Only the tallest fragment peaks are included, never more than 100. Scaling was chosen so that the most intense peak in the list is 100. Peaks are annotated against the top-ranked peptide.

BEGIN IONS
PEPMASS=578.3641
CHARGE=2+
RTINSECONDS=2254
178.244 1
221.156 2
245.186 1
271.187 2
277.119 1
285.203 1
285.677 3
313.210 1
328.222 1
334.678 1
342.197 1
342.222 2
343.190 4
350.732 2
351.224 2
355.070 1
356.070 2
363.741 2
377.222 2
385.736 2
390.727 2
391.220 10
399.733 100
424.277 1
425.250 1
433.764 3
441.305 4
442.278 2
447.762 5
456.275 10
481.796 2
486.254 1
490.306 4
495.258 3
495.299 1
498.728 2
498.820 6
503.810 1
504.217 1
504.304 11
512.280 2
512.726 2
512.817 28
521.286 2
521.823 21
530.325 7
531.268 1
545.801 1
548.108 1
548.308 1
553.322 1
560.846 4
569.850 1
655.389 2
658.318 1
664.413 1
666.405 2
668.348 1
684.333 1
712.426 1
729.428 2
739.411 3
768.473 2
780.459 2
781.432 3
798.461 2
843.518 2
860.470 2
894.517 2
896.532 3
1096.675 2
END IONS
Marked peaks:
  245.186 y2+
  843.518 y7+
  313.210 b2+
  441.305 b3+
  285.677 b4++
  342.222 b5++
  798.461 b6+
  399.733 b6++
  456.275 b7++
  512.817 b8++
  424.277 b3-NH3+
  553.322 b4-NH3+
  666.405 b5-NH3+
  781.432 b6-NH3+
  390.727 b6-H2O++
  391.220 b6-NH3++
  894.517 b7-NH3+
  447.762 b7-NH3++
  503.810 b8-H2O++
  504.304 b8-NH3++
  569.850 parent-NH3++
  285.203 internal RK
  486.254 internal KEID
Proposed sequence: RRKEIDLLL
Confidence: very strong
Also possible: none in contention
Modifications: none; Molecular formula: C51H94N16O14; Monoisotopic mass: 1154.7135 Da; Mass error: +0.1 ppm; Bonds covered: 7 of 8; Protein: U5 small nuclear ribonucleoprotein 200 kDa helicase (SNRNP200, O75643); Residues whose order the peaks leave open: none

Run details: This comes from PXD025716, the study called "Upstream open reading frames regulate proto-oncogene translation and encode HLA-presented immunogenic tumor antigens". Organism(s): Homo sapiens. Conditions of this sample: material: CD34-enriched hematopoietic progenitor cells from mobilized blood; clinical group: benign (no hematological malignancy); extract: HLA class I peptides (W6/32 immunoaffinity); method: nano-LC-MS/MS, Orbitrap Fusion Lumos, CID, positive. Enzyme field: none; sample not digested. Fragmented by CID.